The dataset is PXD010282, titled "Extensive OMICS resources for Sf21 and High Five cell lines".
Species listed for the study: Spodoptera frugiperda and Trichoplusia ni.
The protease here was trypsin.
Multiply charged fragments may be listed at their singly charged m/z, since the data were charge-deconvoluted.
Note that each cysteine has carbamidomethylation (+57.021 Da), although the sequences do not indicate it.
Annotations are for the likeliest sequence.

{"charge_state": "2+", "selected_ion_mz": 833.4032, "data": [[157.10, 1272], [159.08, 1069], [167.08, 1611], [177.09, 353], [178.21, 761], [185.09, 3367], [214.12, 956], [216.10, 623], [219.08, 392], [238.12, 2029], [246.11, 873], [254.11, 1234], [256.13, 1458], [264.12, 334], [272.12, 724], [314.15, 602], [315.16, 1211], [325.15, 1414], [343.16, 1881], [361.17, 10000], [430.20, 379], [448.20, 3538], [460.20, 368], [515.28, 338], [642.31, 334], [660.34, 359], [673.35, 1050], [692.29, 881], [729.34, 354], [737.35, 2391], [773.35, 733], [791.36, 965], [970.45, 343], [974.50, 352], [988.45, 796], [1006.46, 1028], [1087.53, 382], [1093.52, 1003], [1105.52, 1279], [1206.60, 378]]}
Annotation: 177.09 [y2 +AS], 264.12 [y3 +S], 361.17 [y4 +P], 448.20 [y5 +S], 219.08 [b2 +MS], 692.29 [b7], 791.36 [b8 +V], 1006.46 [b10 +SQ], 1105.52 [b11 +V], 159.08 [y2-H2O], 246.11 [y3-H2O], 343.16 [y4-H2O], 430.20 [y5-H2O], 314.15 [b3-H2O], 773.35 [b8-H2O], 988.45 [b10-H2O], 157.10 [internal GV], 167.08 [internal SP-H2O], 185.09 [internal SP], 216.10 [internal SQ], 238.12 [internal PSA-H2O], 254.11 [internal SPS-H2O], 256.13 [internal PSA], 272.12 [internal SPS], 315.16 [internal VSQ]
Peptide matches: {"MSLDTSGVSQVLSPSAS": 0.99}
Modified residues: none
Elemental formula: C68H116N18O28S
Calculated mass: 1664.7927 Da
Matched intensity: 78%
Bond coverage: 9 of 16
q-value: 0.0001
Species: Trichoplusia ni
Residues the ladder does not order: M1-S2, L3-G7, S9-Q10, A16-S17